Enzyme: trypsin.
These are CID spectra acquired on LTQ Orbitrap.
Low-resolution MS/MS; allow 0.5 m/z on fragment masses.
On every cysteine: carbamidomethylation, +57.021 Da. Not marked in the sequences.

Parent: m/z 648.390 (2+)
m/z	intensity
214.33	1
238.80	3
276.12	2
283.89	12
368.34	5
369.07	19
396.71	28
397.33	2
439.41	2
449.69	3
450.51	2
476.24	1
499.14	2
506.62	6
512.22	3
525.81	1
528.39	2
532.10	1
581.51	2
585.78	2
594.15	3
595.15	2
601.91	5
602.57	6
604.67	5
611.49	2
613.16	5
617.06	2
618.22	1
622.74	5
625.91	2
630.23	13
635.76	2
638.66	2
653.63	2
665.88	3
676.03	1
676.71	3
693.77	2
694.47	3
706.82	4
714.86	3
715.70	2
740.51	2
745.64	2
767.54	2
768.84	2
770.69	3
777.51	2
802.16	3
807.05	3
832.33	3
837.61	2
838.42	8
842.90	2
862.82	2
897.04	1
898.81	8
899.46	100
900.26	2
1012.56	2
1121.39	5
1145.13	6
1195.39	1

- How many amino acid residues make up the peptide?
  Residues: 12.

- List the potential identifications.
  LGLIPSIIDQAR (99%)

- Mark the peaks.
  b3 283.89 | a4 369.07 | y9^2 506.62 | y5 601.91 | y7 802.16 | y8 899.46 | y8 13C 900.26 | b11 1121.39

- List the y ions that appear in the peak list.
  y5, y7, y8 and y9.

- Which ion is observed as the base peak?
  Assignment for m/z 899.46: y8, i.e. the last 8 residues (PSIIDQAR), charge 1+.

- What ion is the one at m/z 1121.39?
  The peak at m/z 1121.39 comes from b11, that is, the first 11 residues (LGLIPSIIDQA), charge 1+.